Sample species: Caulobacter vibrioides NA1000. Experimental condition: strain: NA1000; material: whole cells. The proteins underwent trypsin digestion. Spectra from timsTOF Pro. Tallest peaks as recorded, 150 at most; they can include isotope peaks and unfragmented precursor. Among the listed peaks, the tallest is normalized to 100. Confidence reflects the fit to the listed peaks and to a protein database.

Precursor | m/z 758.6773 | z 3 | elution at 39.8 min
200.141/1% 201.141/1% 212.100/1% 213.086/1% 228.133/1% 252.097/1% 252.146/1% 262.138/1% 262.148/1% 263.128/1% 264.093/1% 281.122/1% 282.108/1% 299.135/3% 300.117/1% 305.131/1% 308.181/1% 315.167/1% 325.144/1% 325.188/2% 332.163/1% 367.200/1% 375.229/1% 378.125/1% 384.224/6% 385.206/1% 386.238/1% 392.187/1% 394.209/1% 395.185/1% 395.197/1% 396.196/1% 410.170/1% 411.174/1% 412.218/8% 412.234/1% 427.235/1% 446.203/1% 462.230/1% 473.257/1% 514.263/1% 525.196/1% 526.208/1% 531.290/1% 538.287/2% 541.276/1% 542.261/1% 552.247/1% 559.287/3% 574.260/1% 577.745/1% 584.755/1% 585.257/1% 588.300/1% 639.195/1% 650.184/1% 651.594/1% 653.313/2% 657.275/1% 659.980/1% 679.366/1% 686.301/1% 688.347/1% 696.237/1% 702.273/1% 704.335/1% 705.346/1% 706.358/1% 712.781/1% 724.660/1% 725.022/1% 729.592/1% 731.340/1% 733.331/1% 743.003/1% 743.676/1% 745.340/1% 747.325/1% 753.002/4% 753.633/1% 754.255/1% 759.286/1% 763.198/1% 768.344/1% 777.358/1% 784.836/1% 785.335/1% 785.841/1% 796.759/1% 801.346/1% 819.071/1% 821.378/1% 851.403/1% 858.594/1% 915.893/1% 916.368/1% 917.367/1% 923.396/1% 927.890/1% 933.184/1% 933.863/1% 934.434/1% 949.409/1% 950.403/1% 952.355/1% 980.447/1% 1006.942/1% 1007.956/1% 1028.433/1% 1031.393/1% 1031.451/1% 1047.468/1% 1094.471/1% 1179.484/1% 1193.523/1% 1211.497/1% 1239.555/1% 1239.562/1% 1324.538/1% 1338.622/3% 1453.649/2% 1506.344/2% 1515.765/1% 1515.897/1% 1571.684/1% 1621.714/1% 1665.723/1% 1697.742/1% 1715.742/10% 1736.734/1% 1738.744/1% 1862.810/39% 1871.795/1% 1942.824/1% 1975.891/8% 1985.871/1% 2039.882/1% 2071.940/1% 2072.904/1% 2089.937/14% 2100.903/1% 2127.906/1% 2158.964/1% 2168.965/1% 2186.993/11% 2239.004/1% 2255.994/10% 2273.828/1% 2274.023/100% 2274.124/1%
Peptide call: SPNIFFDDVAREDDDYLDK
Confidence in the match: firm, 99%
Modified residues: none; Molecular formula: C100H144N24O37; Calculated monoisotopic mass: 2273.0124 Da; Source protein: Aldehyde dehydrogenase (CCNA_03695, A0A0H3CCV8); Protein positions: 267-285; Species: Caulobacter vibrioides
Peak assignments: 200.141 -> int(NI-CO), 228.133 -> int(NI), 262.138 -> y2, 281.122 -> b3-H2O, 282.108 -> b3-NH3, 299.135 -> b3, 325.188 -> int(PNI), 384.224 -> a4, 394.209 -> b4-H2O, 395.197 -> b4-NH3, 410.170 -> int(FFD), 412.218 -> b4, 525.196 -> int(FFDD), 531.290 -> a5, 538.287 -> y4, 541.276 -> b5-H2O, 542.261 -> b5-NH3, 559.287 -> b5, 584.755 -> y9++, 585.257 -> y9++ 13C, 653.313 -> y5, 688.347 -> b6-H2O, 706.358 -> b6, 745.340 -> b13-NH3++, 753.002 -> parent-NH3+++, 768.344 -> y6, 784.836 -> y13++, 785.335 -> y13++ 13C, 785.841 -> y13++ 13C2, 821.378 -> b7, 923.396 -> y15-NH3++, 950.403 -> b16++, 1006.942 -> b17++, 1239.555 -> y10, 1338.622 -> y11, 1453.649 -> y12, 1621.714 -> b14, 1697.742 -> y14-H2O, 1715.742 -> y14, 1736.734 -> b15, 1862.810 -> y15, 1975.891 -> y16, 2071.940 -> y17-H2O, 2072.904 -> y17-NH3, 2089.937 -> y17, 2127.906 -> b18, 2168.965 -> y18-H2O, 2186.993 -> y18, 2274.023 -> parent